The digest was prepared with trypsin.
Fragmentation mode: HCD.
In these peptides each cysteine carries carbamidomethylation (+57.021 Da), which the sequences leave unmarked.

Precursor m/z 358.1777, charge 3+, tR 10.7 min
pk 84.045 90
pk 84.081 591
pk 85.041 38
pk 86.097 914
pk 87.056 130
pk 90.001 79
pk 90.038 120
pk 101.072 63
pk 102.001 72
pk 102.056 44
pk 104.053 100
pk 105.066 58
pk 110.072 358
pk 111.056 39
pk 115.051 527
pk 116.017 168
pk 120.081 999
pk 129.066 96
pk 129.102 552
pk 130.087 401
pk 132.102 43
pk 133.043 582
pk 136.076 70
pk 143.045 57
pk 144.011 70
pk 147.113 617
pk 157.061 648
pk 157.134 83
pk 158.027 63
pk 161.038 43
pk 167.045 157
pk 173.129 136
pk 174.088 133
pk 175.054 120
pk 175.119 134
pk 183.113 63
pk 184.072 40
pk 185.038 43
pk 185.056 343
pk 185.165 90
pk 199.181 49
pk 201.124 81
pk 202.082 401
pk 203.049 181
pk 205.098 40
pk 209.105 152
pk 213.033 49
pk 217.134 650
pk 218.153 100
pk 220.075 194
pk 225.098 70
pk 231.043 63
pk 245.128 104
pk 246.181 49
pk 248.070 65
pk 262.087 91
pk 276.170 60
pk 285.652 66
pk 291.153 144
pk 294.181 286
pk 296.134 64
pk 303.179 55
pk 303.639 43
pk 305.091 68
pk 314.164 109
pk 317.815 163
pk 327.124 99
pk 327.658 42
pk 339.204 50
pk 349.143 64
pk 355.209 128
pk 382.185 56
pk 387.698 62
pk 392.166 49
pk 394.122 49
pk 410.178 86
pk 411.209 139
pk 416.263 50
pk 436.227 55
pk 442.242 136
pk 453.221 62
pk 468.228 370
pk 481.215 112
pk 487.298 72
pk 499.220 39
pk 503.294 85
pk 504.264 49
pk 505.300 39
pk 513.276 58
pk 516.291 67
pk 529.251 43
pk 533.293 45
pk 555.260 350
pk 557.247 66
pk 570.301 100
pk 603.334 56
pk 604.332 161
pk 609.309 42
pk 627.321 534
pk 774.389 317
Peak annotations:
  147.113 y1 +K
  218.153 y2 +A
  355.209 y3 +H
  442.242 y4 +S
  513.276 y5 +A
  570.301 y6 +G
  285.652 y6++
  627.321 y7 +G
  314.164 y7++
  774.389 y8 +F
  387.698 y8++
  436.227 y9++ +P
  291.153 y9+++
  202.082 b2 +SN
  129.102 y1-H2O
  130.087 y1-NH3
  201.124 y2-NH3
  609.309 y7-H2O
  184.072 b2-H2O
  185.056 b2-NH3
  174.088 a2
  296.134 internal ASH
  84.081 Imm-K-NH3
  87.056 Imm-N
  110.072 Imm-H
  120.081 Imm-F
Call: SNPFGGASHAK
Probability correct: 0.99
PTMs: none
Chemical formula: C46H69N15O15
Mass error: +1.4 ppm
Matched intensity: 41%
Cleavages seen: 9 of 10